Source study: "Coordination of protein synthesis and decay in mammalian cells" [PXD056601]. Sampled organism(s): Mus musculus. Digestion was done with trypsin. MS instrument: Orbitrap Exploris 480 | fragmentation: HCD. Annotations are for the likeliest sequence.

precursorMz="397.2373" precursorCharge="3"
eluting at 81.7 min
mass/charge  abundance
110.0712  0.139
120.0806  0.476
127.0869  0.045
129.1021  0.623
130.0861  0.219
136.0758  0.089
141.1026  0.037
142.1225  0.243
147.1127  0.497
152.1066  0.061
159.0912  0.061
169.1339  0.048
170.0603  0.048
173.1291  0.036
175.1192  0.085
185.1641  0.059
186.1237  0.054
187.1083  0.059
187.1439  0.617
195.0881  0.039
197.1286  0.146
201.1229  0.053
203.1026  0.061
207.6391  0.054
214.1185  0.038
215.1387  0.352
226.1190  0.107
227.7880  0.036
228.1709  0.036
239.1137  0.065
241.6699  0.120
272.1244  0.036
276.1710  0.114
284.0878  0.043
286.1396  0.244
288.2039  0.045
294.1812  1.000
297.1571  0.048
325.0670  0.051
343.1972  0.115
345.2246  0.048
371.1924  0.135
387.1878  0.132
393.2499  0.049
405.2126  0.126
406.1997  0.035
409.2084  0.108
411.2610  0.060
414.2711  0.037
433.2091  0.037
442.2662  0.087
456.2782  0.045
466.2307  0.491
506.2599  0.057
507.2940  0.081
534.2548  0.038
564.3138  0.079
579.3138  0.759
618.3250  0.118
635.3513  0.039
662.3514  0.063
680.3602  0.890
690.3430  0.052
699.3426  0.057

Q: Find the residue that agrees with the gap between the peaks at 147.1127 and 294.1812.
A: The gap amounts to 147.0685; the matching residue is phenylalanine (F) at residue mass 147.0684.

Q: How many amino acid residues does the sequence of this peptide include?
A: 10 amino acid residues.

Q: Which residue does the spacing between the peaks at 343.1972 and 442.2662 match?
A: Taking the difference yields 99.0690, in agreement with valine (V), residue mass 99.0684.

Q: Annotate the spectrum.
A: y1 +K = 147.1127, y2 +F = 294.1812, y3 +V = 393.2499, y3 2+ = 197.1286, y4 +N = 507.2940, y5 +Q = 635.3513, b2 +VK = 228.1709, b3 +D = 343.1972, b4 +V = 442.2662, y1-H2O = 129.1021, y1-NH3 = 130.0861, y2-H2O = 276.1710, y5-NH3 = 618.3250, a4 = 414.2711, KDVL internal = 456.2782, F immonium = 120.0806

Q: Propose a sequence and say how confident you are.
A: VKDVLQNVFK
ID confidence: secure

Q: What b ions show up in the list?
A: b2, b3 and b4.

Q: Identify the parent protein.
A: ATP-dependent DNA helicase Q1 (Recql, Q9Z129), residues 79 to 88.